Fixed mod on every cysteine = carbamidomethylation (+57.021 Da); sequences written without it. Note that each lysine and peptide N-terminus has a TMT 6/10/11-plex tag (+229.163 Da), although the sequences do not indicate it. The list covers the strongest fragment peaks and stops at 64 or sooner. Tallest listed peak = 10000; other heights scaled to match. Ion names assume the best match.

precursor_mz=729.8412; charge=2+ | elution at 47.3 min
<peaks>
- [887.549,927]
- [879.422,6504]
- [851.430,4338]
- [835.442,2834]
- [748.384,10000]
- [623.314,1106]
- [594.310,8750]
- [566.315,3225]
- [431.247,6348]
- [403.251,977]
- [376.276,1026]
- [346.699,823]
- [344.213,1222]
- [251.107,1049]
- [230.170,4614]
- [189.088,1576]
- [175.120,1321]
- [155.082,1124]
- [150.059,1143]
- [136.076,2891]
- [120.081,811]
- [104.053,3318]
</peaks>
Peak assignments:
ion	m/z
imm(M)	104.053
imm(Y)	136.076
y1	150.059
internal PG	155.082
tag ion	230.170
y2	251.107
b1	344.213
a2	403.251
b2	431.247
a3	566.315
b3	594.310
b5	748.384
a6	851.430
b6	879.422
Leading candidate: NSYPGMITDTM
Reliability: near certain, 99%
Mods: only the fixed ones
Molecular formula: C59[13C]4H100N13[15N]O21S2
Monoisotopic mass: 1457.6733 Da
Mass error: -3.8 ppm
Intensity explained: 84%
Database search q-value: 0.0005
Neutral mass: 1457.668 Da

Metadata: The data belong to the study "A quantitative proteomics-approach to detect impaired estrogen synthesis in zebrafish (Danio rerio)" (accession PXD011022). In terms of species, the sample is from Danio rerio. Experimental condition: material: liver; time: 21 days exposure. Proteolytic enzyme: trypsin. Acquisition was done on Q Exactive.